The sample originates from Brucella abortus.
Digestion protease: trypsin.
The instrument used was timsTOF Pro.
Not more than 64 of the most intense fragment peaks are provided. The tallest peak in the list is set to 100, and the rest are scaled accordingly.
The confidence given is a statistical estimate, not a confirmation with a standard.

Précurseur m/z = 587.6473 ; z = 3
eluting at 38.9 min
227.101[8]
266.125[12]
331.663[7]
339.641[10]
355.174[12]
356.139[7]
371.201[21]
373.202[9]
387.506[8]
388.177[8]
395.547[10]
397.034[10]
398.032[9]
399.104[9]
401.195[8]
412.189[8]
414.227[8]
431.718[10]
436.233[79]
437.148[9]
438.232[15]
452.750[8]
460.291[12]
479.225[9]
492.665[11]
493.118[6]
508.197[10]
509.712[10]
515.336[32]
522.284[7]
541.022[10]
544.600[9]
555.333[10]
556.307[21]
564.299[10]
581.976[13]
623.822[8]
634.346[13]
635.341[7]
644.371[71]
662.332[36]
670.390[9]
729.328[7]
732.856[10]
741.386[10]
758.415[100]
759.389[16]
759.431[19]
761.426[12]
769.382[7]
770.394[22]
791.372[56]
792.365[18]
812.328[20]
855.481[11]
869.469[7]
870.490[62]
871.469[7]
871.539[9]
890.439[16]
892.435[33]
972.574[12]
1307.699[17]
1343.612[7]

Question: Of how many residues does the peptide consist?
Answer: Length: 15 residues.

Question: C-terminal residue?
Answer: The residue is arginine (R).

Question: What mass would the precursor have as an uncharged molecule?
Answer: 1759.920 Da, obtained as 3 × (m/z − 1.00728).

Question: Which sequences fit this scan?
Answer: HQGLPQ[Deamidated]EVLNENLLR
Assignment confidence: 0.98

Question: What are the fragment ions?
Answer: y(4) 515.336, y(5) 644.371, y(6) 758.415, b(2) 266.125, b(4) 436.233, b(6) 662.332, b(6)²⁺ 331.663, b(7) 791.372, b(8) 890.439, y(6)-NH3 741.386, y(6)-NH3²⁺ 371.201, y(11)-H2O 1307.699, b(12)-NH3 1343.612, parent-NH3³⁺ 581.976

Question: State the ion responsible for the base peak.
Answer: m/z 758.415 = y(6); the last 6 residues (NENLLR), charge 1+.